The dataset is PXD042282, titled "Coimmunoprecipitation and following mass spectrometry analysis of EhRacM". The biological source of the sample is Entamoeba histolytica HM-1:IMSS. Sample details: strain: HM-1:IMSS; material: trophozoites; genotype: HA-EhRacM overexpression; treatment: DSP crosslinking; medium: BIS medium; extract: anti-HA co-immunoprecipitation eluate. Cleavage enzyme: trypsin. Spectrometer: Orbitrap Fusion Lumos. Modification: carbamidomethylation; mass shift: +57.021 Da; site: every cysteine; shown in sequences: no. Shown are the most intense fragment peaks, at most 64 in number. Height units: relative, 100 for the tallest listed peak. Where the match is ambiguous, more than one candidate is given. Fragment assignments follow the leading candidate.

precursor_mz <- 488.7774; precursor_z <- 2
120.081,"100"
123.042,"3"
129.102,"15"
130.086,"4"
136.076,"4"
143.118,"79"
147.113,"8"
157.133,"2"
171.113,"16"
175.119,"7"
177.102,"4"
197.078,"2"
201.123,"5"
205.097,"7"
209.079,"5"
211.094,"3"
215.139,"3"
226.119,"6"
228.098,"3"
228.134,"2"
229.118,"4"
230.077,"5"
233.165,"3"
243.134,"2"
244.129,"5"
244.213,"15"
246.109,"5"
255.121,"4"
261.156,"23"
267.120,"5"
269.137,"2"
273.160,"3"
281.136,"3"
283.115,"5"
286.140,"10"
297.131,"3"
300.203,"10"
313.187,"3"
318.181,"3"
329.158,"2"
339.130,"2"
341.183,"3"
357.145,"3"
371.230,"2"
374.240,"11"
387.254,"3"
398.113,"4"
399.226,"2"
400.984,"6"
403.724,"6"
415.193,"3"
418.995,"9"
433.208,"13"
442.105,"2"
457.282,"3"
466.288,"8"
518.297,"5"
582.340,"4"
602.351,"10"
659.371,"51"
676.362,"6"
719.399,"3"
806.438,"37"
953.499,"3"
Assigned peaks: y1 +K (147.11), y2 +N (261.16), y3 +I (374.24), y5 +LD (602.35), y6 +G (659.37), y7 +F (806.44), y7^2+ (403.72), b2 +GL (171.11), b3 +F (318.18), y1-H2O (129.10), y1-NH3 (130.09), y2-NH3 (244.13), a2 (143.12), int FG-CO (177.10), int LD-CO (201.12), int FG (205.10), int IN (228.13), int LD (229.12), int GLD (286.14), int GLDI (399.23), int FGLD (433.21), Imm-F (120.08)
Sequences that fit:
* GLFGLDINK, probability 99%
Modifications: none | Matched intensity: 70% | Cleavages seen: 6 of 8 | Protein's organism: Entamoeba histolytica | Measured neutral mass: 975.540 Da | Order not shown by the fragments: G1-L2, L5-D6